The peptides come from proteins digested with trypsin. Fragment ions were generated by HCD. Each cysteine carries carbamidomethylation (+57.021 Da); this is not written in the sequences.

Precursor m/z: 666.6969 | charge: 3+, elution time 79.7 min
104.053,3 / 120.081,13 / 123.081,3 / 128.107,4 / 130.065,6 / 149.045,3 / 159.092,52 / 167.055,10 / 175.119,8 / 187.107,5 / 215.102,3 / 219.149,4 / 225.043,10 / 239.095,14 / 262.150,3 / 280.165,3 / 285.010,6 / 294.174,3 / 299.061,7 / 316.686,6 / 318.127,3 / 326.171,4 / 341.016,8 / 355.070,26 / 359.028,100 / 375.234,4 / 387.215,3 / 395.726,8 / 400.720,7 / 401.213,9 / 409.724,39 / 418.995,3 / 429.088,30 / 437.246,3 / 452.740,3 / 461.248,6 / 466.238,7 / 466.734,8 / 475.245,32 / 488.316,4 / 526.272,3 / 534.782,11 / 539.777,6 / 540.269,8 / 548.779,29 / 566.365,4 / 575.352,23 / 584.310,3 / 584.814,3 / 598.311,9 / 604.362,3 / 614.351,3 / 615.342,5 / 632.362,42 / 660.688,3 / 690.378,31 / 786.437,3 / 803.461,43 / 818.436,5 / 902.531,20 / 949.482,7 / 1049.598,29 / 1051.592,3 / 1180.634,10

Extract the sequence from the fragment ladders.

Precursor record: m/z 666.6969 | charge 3+ | neutral mass 1997.069 Da.

The y series goes from the C-terminus, and its starting value is water plus a proton (19.018):
y1 175.119: +156.101 = R
y2 262.150: +87.031 = S
y3 375.234: +113.084 = L/I
y4 488.316: +113.082 = L/I
y5 575.352: +87.036 = S
y6 690.378: +115.026 = D
y7 803.461: +113.083 = L/I
y8 902.531: +99.070 = V
y9 1049.598: +147.067 = F
y10 1180.634: +131.036 = M
From the last y ion to the whole peptide (MH+): 817.44 = a gap, left open

We read the b series from the N-terminus, starting from a proton (1.007):
b(n) 632.362: +631.355 = a gap, left open
b(n) 818.436: +186.074 = W
b(n) 949.482: +131.046 = M

These singly charged ions give only part of the sequence: [631.355]WMFVLDSLLSR. I and L are not distinguished.

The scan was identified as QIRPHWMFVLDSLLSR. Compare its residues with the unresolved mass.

631.355 = QIRPH (calculated 631.355)
Whole peptide: calculated 1997.067 Da, measured 1997.069.

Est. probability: 0.99
Ion assignments: imm(M) (104.053) | imm(F) (120.081) | imm(W) (159.092) | y1 (175.119) | y2 (262.150) | b5^2 (316.686) | int. WM (318.127) | y3 (375.234) | b6-H2O^2 (400.720) | b6-NH3^2 (401.213) | b6^2 (409.724) | b7-H2O^2 (466.238) | b7-NH3^2 (466.734) | b7^2 (475.245) | y4 (488.316) | b8-H2O^2 (539.777) | b8-NH3^2 (540.269) | b8^2 (548.779) | y5 (575.352) | b9^2 (598.311) | b5-H2O (614.351) | b5-NH3 (615.342) | b5 (632.362) | precursor-H2O^3 (660.688) | y6 (690.378) | y7-NH3 (786.437) | y7 (803.461) | b6 (818.436) | y8 (902.531) | b7 (949.482) | y9 (1049.598) | y10 (1180.634)